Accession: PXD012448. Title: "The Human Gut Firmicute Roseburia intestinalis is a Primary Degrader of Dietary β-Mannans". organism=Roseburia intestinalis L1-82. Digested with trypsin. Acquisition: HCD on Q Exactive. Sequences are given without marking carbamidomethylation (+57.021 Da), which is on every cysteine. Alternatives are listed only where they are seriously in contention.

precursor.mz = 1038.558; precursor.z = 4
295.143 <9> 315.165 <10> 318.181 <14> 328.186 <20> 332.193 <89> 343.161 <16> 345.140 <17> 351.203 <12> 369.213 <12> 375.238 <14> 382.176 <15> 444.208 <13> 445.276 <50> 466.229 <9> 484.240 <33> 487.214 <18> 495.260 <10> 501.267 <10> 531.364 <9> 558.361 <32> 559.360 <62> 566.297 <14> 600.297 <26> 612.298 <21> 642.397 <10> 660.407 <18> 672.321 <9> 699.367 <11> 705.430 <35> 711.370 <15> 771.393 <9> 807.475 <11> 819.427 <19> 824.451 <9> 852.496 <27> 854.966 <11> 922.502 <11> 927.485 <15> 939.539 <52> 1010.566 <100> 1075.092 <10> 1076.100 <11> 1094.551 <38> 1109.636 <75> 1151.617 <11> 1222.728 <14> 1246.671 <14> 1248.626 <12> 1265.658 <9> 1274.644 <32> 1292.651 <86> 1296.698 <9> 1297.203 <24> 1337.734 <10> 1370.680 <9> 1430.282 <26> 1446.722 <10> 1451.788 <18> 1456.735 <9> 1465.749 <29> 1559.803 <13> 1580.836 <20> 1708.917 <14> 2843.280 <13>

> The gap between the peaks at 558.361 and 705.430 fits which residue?
Peak-to-peak difference 147.069; matches phenylalanine (F), residue mass 147.068.

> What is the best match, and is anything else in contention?
KFVALTFDDGPTPGITDQVLDVLKENDIVASFFLIGQK - 99%

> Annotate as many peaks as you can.
internal FF: 295.143
y3-NH3: 315.165
internal FVA: 318.181
internal VLD: 328.186
y3: 332.193
internal DQV: 343.161
internal TDQ: 345.140
internal TPGI: 369.213
b3: 375.238
internal SFF: 382.176
internal TDQV: 444.208
y4: 445.276
internal PGITD: 484.240
internal KEND: 487.214
internal SFFL: 495.260
a5: 531.364
y5: 558.361
b5: 559.360
internal PGITDQ: 612.298
b6-H2O: 642.397
b6: 660.407
y6: 705.430
b7: 807.475
y7: 852.496
y15(2+): 854.966
b8: 922.502
y9: 1010.566
y19(2+): 1075.092
b10: 1094.551
y10: 1109.636
y11: 1222.728
b12-H2O: 1274.644
b12: 1292.651
y23(2+): 1296.698
y23(2+) iso1: 1297.203
y12: 1337.734
y26(2+): 1430.282
b14: 1446.722
y13: 1451.788
b27-NH3(2+): 1456.735
b15: 1559.803
y14: 1580.836
y15: 1708.917